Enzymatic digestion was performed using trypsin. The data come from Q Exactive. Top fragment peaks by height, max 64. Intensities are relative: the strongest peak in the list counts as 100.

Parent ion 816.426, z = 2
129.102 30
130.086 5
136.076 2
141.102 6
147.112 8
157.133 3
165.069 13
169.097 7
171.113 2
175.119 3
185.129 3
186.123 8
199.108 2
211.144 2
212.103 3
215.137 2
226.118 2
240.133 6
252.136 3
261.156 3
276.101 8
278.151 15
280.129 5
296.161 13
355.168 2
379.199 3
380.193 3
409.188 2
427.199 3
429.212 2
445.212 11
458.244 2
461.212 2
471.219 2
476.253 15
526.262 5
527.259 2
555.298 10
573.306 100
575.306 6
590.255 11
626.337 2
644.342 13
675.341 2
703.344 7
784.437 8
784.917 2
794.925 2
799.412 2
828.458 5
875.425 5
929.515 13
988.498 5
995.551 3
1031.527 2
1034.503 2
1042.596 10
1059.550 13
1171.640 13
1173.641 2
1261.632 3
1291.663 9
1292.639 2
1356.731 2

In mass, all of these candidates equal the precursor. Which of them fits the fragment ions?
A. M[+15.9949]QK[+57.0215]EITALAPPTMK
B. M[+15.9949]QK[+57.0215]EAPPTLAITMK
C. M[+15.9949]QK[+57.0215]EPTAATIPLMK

Choice A, M[+15.9949]QK[+57.0215]EITALAPPTMK. Matched b and y ion counts: 18 for A, 9 for B and 8 for C.

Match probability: 90%
What each peak is: 129.102 -> y1-H2O; 130.086 -> y1-NH3; 141.102 -> internal AP-CO; 147.112 -> y1; 157.133 -> internal AL-CO; 169.097 -> internal AP; 171.113 -> internal PT-CO; 185.129 -> internal AL; 199.108 -> internal PT; 212.103 -> b2-CH4SO; 215.137 -> internal IT; 276.101 -> b2; 278.151 -> y2; 296.161 -> internal PPT; 379.199 -> y3; 427.199 -> internal PPTM; 429.212 -> b7-H2O^2+; 458.244 -> y4-H2O; 461.212 -> b3; 476.253 -> y4; 526.262 -> b4-CH4SO; 555.298 -> y5-H2O; 573.306 -> y5; 590.255 -> b4; 626.337 -> y6-H2O; 644.342 -> y6; 703.344 -> b5; 828.458 -> y8; 875.425 -> b7; 929.515 -> y9; 988.498 -> b8; 995.551 -> b9-CH4SO; 1042.596 -> y10; 1059.550 -> b9; 1171.640 -> y11; 1356.731 -> y12